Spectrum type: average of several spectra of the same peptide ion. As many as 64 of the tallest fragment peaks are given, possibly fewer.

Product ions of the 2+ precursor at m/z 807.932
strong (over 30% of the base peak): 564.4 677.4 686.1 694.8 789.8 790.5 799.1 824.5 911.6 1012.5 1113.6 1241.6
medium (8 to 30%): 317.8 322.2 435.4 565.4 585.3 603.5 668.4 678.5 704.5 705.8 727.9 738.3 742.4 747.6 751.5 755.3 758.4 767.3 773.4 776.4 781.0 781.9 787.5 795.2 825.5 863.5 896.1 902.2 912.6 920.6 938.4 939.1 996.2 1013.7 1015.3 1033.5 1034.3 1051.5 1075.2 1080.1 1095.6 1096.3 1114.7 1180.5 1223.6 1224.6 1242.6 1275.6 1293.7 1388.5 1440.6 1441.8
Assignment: LLM(ox)QTTSFIELFR
ID confidence: 0.99
Elemental formula: C74H119N17O21S; Calculated mass: 1613.8487 Da; Source protein: Pre-mRNA-splicing factor brr2 (brr2, Q9UT24); Position in protein: 1042-1054
What each peak is:
mz,ion
322.2,y2
435.4,y3
564.4,y4
677.4,y5
824.5,y6
911.6,y7
1012.5,y8
1113.6,y9
1241.6,y10
1388.5,y11
694.8,y11++
751.5,y12++
603.5,b5
704.5,b6
938.4,b8
1051.5,b9
1180.5,b10
1293.7,b11
1440.6,b12
1095.6,y9-H2O
1223.6,y10-H2O
585.3,b5-H2O
773.4,b7-H2O
920.6,b8-H2O
1033.5,b9-H2O
1275.6,b11-H2O
799.1,precursor-H2O++
565.4,y4 13C
678.5,y5 13C
825.5,y6 13C
912.6,y7 13C
1114.7,y9 13C
1224.6,y10-H2O 13C
1242.6,y10 13C

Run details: organism=Schizosaccharomyces pombe. Fragmented by CID. Fragment tolerance: 0.5 m/z.